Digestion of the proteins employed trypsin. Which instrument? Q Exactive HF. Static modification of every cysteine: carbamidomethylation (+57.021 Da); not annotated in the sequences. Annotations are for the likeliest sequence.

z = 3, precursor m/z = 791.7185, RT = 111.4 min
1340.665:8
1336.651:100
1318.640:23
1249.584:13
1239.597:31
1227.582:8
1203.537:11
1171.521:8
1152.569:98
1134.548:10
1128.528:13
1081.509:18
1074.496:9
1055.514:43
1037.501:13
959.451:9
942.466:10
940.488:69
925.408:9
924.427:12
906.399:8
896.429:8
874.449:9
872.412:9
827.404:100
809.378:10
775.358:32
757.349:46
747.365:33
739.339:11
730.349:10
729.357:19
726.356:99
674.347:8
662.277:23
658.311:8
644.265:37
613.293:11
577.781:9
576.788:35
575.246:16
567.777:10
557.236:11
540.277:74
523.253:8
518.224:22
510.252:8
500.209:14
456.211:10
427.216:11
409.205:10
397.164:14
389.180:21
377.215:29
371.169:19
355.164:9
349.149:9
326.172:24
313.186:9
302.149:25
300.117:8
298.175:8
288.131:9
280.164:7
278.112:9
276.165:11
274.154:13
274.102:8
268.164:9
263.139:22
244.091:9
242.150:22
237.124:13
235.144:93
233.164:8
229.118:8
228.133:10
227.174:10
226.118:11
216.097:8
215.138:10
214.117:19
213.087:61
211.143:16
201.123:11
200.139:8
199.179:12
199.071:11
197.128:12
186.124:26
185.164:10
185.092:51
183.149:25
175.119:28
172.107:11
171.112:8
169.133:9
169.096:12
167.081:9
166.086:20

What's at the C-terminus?
Arginine (R)

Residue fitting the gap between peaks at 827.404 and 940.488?
With a residue mass of 113.084, leucine or isoleucine (L/I) matches the gap of 113.084.

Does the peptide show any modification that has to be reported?
No.

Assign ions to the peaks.
y1 +R 175.12, y2 +T 276.17, y3 +T 377.22, y4 +Y 540.28, y5 +W 726.36, y6 +T 827.40, y7 +L 940.49, y8 +D 1055.51, y9 +P 1152.57, y9++ 576.79, y10 +S 1239.60, y11 +P 1336.65, b2 +YV 263.14, b10 1037.50, b11 +P 1134.55, b13 +SP 1318.64, y4-NH3 523.25, y5-NH3++ 355.16, y9-H2O++ 567.78, y16-H2O++ 896.43, b9-H2O 906.40, a2 235.14, internal PS-H2O 167.08, internal VP-CO 169.13, internal LP-CO 183.15, internal PS 185.09, internal VP 197.13, internal SL 201.12, internal LP 211.14, internal PD 213.09, internal LT 215.14, internal DL 229.12, internal SEG 274.10, internal SLP-H2O 280.16, internal SLP 298.18, internal SPD 300.12, internal PGF 302.15, internal PDL 326.17, internal PGFS 389.18, internal PDLT 427.22, internal PSPDL 510.25, internal PGFSE 518.22, internal PGFSEG 575.25, internal PDLTW 613.29

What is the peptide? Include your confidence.
1) YVPGFSEGSLPSPDLTWYTTR [0.99]

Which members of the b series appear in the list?
b2, b10, b11 and b13.

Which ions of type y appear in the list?
y1, y2, y3, y4, y5, y6, y7, y8, y9, y10 and y11.